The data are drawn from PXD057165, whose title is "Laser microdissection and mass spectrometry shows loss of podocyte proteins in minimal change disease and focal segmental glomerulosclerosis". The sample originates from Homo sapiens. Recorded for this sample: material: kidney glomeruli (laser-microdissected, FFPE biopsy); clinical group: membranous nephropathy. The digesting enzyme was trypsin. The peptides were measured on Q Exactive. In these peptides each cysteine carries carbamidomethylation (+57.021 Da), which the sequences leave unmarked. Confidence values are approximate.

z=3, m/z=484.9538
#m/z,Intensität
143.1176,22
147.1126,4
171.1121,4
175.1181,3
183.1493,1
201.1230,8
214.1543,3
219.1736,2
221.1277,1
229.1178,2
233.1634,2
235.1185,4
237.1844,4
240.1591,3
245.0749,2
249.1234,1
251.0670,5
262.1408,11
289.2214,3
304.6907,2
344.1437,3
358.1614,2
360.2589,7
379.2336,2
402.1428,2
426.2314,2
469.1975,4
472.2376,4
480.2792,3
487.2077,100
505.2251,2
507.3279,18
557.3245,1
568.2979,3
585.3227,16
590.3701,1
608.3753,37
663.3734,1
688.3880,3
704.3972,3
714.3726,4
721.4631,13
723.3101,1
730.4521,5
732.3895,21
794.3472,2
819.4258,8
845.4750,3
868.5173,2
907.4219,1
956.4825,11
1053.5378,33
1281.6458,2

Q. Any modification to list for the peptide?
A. Reportable modification: yes; methylation on K11.

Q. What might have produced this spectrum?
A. KVEDLFLTFAK[Methyl]K - 0.85; alternatively other - 0.15

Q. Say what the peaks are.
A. {"147.11": "y1", "289.22": "y2", "304.69": "y5^2+", "344.14": "int VED", "358.16": "int EDL", "360.26": "y3", "472.24": "b4", "505.23": "int EDLF", "507.33": "y4", "557.32": "a5", "568.30": "b5-NH3", "585.32": "b5", "590.37": "y5-H2O", "608.38": "y5", "704.40": "a6", "714.37": "b6-H2O", "721.46": "y6", "732.39": "b6", "845.48": "b7"}

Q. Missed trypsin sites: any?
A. The chain stayed uncut after K1, which makes 1.

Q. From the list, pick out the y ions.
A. y1, y2, y3, y4, y5 and y6.

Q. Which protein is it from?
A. Spectrin alpha chain, non-erythrocytic 1 (SPTAN1, Q13813), residues 2088 to 2099.

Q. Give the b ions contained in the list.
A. b4, b5, b6 and b7.